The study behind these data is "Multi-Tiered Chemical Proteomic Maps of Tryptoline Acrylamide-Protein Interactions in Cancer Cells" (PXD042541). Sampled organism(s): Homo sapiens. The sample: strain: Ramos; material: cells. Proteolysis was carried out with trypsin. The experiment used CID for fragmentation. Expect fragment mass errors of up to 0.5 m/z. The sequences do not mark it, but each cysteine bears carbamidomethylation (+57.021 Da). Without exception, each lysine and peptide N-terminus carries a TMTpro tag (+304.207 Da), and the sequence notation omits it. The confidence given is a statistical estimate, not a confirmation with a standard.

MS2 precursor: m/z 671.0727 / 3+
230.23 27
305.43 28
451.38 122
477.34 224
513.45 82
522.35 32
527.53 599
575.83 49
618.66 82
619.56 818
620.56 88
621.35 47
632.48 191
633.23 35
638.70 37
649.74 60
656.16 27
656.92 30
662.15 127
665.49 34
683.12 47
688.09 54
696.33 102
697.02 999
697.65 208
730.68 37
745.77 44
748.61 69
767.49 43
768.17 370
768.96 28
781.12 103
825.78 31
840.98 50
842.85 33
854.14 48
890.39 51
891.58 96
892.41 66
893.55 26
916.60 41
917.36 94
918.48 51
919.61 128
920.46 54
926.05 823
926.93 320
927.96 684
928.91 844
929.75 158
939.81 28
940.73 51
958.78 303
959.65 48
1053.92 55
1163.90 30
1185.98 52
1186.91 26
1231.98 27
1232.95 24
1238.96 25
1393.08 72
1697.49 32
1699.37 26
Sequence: GDGSKPLEPAK
Confidence: secure
Elemental formula: C71[13C]21H154N16[15N]6O26
Mass error: +1.6 ppm
Explained intensity: 48%
Backbone bonds with an ion: 9 of 10
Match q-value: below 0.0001
Taxon: Homo sapiens
Measured neutral mass: 2010.196 Da
Stretches of unproven order: G3-S4
Peaks accounted for: 697.02 [b(8)^2], 619.56 [y(3)], 527.53 [b(5)^2], 768.17 [y(9)^2], 958.78 [y(6)], 477.34 [b(2)], 632.48 [b(7)^2], 451.38 [y(1)], 781.12 [b(10)^2], 696.33 [y(7)^2], 620.56 [y(3) 13C], 1393.08 [b(8)], 748.61 [y(4)], 1053.92 [b(5)], 940.73 [y(6)-H2O], 575.83 [b(6)^2], 959.65 [y(6) 13C], 745.77 [b(9)^2], 665.49 [parent-H2O^3], 522.35 [y(2)], 825.78 [y(10)^2]